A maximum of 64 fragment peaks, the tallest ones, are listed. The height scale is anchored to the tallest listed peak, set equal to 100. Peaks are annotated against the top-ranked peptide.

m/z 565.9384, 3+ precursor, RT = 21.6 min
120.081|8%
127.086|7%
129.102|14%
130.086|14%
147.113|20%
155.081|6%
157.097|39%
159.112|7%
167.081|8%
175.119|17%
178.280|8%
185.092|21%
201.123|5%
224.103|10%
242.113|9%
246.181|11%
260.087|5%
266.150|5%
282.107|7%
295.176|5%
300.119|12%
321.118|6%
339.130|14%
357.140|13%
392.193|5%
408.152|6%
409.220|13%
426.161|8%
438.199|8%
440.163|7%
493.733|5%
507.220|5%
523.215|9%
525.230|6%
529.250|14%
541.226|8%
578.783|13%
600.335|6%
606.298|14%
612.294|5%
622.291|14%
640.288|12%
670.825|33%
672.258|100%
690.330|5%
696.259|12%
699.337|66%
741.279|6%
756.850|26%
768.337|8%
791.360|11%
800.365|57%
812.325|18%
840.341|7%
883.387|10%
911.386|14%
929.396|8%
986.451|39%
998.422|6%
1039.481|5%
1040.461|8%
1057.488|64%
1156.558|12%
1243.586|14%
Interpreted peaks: 147.11 [y(1)] | 440.16 [y(3)] | 768.34 [y(6)] | 998.42 [y(8)] | 129.10 [y(1)-H2O] | 130.09 [y(1)-NH3]
Suggested sequence: VNQIGSVTESIQAC(cys)K (unlikely) or VNQIGSVTESLQAC(cys)K (unlikely)
Leucine and isoleucine cannot be told apart here.
Measured neutral mass: 1694.793 Da

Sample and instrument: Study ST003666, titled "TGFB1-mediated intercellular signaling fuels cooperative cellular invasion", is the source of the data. The sample was sourced from Homo sapiens. The protein sample was treated with trypsin for digestion. The spectra come from Thermo Orbitrap Fusion Lumos Tribrid, and fragmentation was by HCD.